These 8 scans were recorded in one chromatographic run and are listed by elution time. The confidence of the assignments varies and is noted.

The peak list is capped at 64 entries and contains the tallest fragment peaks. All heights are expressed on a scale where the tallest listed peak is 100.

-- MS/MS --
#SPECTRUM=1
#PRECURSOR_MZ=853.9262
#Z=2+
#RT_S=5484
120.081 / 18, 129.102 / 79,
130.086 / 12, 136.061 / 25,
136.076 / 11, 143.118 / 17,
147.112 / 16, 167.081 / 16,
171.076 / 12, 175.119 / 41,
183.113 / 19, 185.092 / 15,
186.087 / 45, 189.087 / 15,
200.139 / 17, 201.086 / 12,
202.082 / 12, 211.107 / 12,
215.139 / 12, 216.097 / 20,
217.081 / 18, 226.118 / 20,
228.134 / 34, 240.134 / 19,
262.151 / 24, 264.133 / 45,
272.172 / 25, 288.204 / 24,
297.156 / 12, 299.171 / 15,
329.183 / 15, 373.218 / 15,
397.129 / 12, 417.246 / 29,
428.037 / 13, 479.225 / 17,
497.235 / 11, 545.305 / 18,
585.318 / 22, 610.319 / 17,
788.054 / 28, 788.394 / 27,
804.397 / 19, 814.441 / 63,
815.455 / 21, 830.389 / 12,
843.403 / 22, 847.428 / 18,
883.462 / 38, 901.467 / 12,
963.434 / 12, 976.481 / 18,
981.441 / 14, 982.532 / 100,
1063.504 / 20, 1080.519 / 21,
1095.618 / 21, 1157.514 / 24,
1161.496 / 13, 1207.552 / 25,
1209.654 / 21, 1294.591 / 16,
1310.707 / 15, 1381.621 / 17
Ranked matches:
1) GQLTNIVS(+79.97)PTAATTPR	high
PTMs: phosphorylation on S8
Peak labels:
175.119,y1
186.087,b2
272.172,y2
299.171,b3
329.183,internal-LTN
373.218,y3
497.235,b5-NH3
545.305,y5
610.319,b6-NH3
814.441,y8
883.462,y9-H3PO4
963.434,y9-H2O
981.441,y9
982.532,y10-H3PO4
1095.618,y11-H3PO4
1209.654,y12-H3PO4
1310.707,y13-H3PO4

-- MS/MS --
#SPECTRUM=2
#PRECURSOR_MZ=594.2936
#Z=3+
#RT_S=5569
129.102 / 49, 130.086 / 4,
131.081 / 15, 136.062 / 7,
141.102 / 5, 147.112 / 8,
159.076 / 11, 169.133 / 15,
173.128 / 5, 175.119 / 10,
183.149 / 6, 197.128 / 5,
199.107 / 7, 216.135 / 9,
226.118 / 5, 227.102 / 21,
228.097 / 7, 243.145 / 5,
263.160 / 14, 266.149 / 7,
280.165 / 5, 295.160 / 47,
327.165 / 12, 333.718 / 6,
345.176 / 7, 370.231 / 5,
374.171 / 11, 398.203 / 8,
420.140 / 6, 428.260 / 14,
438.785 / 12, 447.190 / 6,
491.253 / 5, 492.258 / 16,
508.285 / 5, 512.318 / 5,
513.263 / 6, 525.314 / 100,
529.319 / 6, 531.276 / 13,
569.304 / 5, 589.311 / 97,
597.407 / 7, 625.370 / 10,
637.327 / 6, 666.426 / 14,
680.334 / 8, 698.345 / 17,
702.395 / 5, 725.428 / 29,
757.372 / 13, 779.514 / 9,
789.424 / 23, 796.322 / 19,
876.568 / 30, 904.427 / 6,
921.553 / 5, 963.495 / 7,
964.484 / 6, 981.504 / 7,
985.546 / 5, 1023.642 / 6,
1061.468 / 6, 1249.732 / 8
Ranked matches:
1) SAS(+79.97)VNKEPVSLPGIM(+15.99)R	fairly high
2) S(+79.97)ASVNKEPVSLPGIM(+15.99)R	very low
These differ only in where the modification sits.
PTMs: phosphorylation on S3 and oxidation on M15
Peak labels (top candidate):
131.081,a2
159.076,b2
175.119,y1
228.097,b3-H3PO4
263.160,y5-CH4SO^2+
295.160,y5^2+
327.165,b4-H3PO4
398.203,b8-H3PO4^2+
428.260,y4-CH4SO
447.190,b8^2+
491.253,b10-H3PO4^2+
492.258,y4
525.314,y5-CH4SO
569.304,b6-H3PO4
589.311,y5
698.345,b7-H3PO4
702.395,y6
725.428,y7-CH4SO
789.424,y7
796.322,b7
921.553,y9-CH4SO
981.504,b10-H3PO4
985.546,y9
1061.468,b10-H2O

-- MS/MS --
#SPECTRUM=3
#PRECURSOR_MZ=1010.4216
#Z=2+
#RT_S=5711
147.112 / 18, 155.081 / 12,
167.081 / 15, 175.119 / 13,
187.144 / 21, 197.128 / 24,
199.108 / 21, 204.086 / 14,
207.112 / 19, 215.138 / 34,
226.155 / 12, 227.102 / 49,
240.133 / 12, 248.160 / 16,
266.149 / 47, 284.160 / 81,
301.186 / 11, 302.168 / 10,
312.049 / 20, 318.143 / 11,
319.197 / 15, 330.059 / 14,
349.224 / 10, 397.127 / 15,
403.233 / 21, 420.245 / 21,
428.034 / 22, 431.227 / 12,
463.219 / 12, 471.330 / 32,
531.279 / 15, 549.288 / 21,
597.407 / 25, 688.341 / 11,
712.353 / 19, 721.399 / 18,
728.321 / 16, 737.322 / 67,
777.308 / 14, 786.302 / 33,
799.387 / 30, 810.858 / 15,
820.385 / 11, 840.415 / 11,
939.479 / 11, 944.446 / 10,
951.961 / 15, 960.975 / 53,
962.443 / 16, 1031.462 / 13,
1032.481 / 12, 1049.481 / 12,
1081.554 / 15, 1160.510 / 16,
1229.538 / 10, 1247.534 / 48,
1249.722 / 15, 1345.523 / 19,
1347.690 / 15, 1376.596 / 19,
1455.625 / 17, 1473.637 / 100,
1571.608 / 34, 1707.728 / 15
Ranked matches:
1) ITSFPESES(+79.97)YSYETATK	low
2) ITSFPES(+79.97)ESYSYETATK	very low
These differ only in where the modification sits.
Peak labels (top candidate):
147.112,y1
187.144,a2
197.128,b2-H2O
199.108,internal-PE-CO
215.138,b2
227.102,internal-PE
248.160,y2
284.160,b3-H2O
301.186,y3-H2O
302.168,b3
319.197,y3
420.245,y4
431.227,b4-H2O
531.279,y5-H2O
549.288,y5
712.353,y6
737.322,y13-H3PO4^2+
777.308,y13-H2O^2+
786.302,y13^2+
799.387,y7
810.858,y14-H3PO4^2+
944.446,y8-H2O
962.443,y8
1031.462,y9-H3PO4
1160.510,y10-H3PO4
1247.534,y11-H3PO4
1345.523,y11
1376.596,y12-H3PO4
1473.637,y13-H3PO4
1571.608,y13
1707.728,y15-H3PO4

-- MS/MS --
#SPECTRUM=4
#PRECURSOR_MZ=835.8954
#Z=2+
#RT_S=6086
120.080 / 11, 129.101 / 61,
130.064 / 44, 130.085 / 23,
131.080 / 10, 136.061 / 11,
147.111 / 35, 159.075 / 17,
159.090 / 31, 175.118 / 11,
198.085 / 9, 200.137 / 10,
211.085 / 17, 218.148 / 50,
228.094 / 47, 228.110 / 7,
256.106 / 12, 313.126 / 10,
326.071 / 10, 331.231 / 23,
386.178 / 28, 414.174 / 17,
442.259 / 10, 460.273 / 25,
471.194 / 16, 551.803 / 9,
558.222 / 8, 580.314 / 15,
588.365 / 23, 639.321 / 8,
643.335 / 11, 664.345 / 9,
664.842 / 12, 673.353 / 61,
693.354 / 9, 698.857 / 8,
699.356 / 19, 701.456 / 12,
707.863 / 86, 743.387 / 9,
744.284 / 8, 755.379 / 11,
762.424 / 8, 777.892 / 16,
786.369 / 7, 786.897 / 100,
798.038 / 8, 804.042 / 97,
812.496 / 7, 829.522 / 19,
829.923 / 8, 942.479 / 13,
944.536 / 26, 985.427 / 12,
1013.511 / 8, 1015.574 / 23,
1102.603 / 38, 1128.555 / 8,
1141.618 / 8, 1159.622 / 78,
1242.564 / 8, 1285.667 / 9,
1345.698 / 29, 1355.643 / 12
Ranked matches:
1) SAS(+79.97)WGSADQLKEIAK	high
PTMs: phosphorylation on S3; Protein's organism: Rattus norvegicus
Peak labels:
129.101,y1-H2O
130.085,y1-NH3
131.080,a2
147.111,y1
159.075,b2
159.090,Imm-W
200.137,y2-H2O
218.148,y2
228.094,b3-H3PO4
326.071,b3
331.231,y3
414.174,b4-H3PO4
442.259,y4-H2O
460.273,y4
471.194,b5-H3PO4
551.803,y10^2+
558.222,b6-H3PO4
580.314,y11^2+
588.365,y5
664.345,y12-H2O^2+
664.842,y12-NH3^2+
673.353,y12^2+
701.456,y6
707.863,y13-H3PO4^2+
743.387,y14-H3PO4^2+
744.284,b8-H3PO4
786.897,prec-H3PO4^2+
944.536,y8
985.427,b10-H3PO4
1015.574,y9
1102.603,y10
1141.618,y11-H2O
1159.622,y11
1242.564,b12-H3PO4
1345.698,y12
1355.643,b13-H3PO4

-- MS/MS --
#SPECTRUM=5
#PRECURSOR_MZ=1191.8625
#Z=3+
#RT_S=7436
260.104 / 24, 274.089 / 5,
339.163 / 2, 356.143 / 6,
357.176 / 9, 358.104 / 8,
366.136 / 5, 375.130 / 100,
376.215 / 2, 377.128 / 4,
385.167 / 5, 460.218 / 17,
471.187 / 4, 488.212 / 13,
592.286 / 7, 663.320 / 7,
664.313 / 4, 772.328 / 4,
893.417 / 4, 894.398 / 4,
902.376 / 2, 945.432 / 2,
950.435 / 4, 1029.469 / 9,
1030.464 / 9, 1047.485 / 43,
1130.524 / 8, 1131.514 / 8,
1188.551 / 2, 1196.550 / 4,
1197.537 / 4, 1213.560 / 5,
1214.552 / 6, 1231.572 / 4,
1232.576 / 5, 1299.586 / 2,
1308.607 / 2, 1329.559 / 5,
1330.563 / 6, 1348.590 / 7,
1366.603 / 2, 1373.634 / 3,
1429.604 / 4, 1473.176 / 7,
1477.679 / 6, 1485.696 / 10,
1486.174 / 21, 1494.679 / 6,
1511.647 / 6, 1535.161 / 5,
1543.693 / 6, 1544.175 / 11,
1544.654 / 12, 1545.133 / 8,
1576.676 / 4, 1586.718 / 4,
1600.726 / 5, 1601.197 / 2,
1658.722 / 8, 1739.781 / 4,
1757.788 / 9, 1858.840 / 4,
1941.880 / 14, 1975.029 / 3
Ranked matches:
1) MQDLPEESSLEYRQEYFVTT(+79.97)PGTEASETQK	medium
2) MQDLPEESSLEYRQEYFVT(+79.97)TPGTEASETQK	very low
These differ only in where the modification sits.
Peak labels (top candidate):
260.104,b2
356.143,internal-PEE
357.176,internal-QDL
358.104,b3-NH3
375.130,b3
376.215,y3
385.167,internal-PGTE
460.218,a4
471.187,b4-NH3
488.212,b4
592.286,y5
663.320,y6
893.417,y8
950.435,y9
1029.469,y10-H2O
1030.464,y10-NH3
1047.485,y10
1130.524,y11-H3PO4
1231.572,y12-H3PO4
1232.576,y12-H3PO4 iso1
1329.559,y12
1330.563,y12 iso1
1477.679,y14-H3PO4
1486.174,b26-H3PO4^2+
1494.679,y26-H3PO4^2+
1535.161,b26^2+
1543.693,y26^2+
1601.197,b28-H3PO4^2+

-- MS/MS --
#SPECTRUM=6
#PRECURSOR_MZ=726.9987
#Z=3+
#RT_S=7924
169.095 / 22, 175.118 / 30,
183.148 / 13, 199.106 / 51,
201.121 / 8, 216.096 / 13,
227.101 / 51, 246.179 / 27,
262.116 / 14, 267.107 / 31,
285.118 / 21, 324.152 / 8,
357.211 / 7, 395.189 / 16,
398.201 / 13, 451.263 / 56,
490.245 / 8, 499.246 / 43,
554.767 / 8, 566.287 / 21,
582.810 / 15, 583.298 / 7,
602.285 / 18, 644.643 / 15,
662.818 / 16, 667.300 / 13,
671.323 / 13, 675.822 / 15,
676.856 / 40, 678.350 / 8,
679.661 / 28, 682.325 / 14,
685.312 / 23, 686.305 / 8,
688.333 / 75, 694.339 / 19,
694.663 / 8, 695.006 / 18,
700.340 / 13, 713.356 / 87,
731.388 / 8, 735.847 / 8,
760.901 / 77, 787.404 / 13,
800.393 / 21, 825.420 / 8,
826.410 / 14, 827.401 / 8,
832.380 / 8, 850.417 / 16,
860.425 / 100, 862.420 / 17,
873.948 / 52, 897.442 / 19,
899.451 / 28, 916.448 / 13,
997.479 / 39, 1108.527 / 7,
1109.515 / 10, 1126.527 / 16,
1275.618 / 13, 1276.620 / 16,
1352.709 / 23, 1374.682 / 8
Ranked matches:
1) GGTS(+79.97)PTKESKEHFFDLYR	fairly high
PTMs: phosphorylation on S4
Peak labels:
175.118,y1
216.096,b3
285.118,b4-H3PO4
451.263,y3
490.245,y7-H2O^2+
499.246,y7^2+
554.767,y8-H2O^2+
566.287,y4
662.818,y10-NH3^2+
671.323,y10^2+
694.339,prec-H3PO4^3+
713.356,y5
735.847,y11^2+
850.417,y13^2+
860.425,y6
997.479,y7
1108.527,y8-H2O
1126.527,y8

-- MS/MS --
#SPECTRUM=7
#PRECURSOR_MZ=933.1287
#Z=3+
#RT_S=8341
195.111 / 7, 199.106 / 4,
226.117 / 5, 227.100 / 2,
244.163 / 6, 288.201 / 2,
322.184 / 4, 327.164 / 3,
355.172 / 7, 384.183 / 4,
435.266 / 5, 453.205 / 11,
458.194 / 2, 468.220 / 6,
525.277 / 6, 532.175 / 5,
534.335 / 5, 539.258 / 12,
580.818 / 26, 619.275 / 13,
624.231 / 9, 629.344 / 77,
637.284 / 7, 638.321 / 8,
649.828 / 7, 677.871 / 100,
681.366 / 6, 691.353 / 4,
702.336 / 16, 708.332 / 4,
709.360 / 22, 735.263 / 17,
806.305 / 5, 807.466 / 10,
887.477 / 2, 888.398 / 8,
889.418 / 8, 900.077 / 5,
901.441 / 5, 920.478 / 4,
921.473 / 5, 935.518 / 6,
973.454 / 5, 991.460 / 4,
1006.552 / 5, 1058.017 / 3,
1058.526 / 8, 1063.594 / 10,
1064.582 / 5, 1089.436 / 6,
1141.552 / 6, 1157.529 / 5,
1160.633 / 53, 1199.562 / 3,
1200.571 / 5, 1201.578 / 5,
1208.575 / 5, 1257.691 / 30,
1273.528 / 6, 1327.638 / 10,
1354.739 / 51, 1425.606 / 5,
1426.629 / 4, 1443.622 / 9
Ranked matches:
1) VAPSPWAPSS(+79.97)PTGQPPPGAQSSVVIFR	low
2) VAPSPWAPS(+79.97)SPTGQPPPGAQSSVVIFR	very low
3) VAPSPWAPSSPT(+79.97)GQPPPGAQSSVVIFR	very low
These differ only in where the modification sits.
Peak labels (top candidate):
195.111,internal-PP
199.106,internal-PT
226.117,internal-QP
322.184,y2
355.172,internal-PWA
384.183,internal-PTGQ
435.266,y3
468.220,internal-PSPW
534.335,y4
539.258,internal-PSPWA
580.818,y11^2+
629.344,y12^2+
638.321,b6
677.871,y13^2+
681.366,a7
691.353,b7-H2O
709.360,b7
807.466,y7
935.518,y8
1006.552,y9
1063.594,y10
1160.633,y11
1257.691,y12
1354.739,y13
1425.606,b14-H2O
1443.622,b14

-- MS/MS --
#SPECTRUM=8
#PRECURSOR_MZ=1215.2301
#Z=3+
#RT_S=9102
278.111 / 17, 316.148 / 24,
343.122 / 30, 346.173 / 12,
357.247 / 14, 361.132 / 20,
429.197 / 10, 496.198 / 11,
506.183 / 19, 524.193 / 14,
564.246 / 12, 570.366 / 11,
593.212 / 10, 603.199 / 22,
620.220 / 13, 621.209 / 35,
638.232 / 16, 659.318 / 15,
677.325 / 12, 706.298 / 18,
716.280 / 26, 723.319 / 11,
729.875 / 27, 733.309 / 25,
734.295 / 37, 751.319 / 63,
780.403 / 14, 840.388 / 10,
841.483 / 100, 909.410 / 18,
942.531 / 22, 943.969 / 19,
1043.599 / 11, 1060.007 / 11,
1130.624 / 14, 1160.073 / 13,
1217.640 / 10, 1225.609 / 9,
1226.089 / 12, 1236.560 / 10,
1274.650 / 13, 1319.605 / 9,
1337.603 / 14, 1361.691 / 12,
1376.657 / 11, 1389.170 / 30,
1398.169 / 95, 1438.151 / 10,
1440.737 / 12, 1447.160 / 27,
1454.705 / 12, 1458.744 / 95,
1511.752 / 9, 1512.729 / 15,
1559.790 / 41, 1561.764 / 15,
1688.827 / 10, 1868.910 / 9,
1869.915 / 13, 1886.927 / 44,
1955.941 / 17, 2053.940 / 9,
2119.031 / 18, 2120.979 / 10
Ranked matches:
1) SGSEYNLPTFMSLYS(+79.97)PTETPSGSSTTPSSGRPLK	fairly high
PTMs: phosphorylation on S15
Peak labels:
278.111,internal-YN
343.122,b4-H2O
346.173,internal-PTF
357.247,y3
361.132,b4
429.197,internal-PTET
496.198,a5
506.183,b5-H2O
524.193,b5
564.246,internal-PTFMS
570.366,y5
620.220,b6-H2O
621.209,b6-NH3
638.232,b6
677.325,internal-PTFMSL
729.875,y15^2+
733.309,b7-H2O
734.295,b7-NH3
751.319,b7
780.403,y16^2+
841.483,y8
942.531,y9
943.969,y19^2+
1060.007,y21-H3PO4^2+
1160.073,y23-H3PO4^2+
1217.640,y12
1274.650,y13
1361.691,y14
1398.169,y27-H3PO4^2+
1438.151,y27-H2O^2+
1440.737,y15-H2O
1447.160,y27^2+
1454.705,y28-H3PO4^2+
1458.744,y15
1511.752,y29-H3PO4^2+
1559.790,y16
1688.827,y17
1868.910,y19-H2O
1869.915,y19-NH3
1886.927,y19
1955.941,y20-H3PO4
2053.940,y20
2119.031,y21-H3PO4

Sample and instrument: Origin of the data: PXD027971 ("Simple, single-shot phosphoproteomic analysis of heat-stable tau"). Organisms in this study: Macaca mulatta and Rattus norvegicus. The sample: material: dorsolateral prefrontal cortex; time: 25.3 years of age; age group: aged; extract: heat-stable fraction, TiO2 phosphopeptide enrichment. Proteins were cut into peptides with trypsin. Instrument of acquisition: Q Exactive.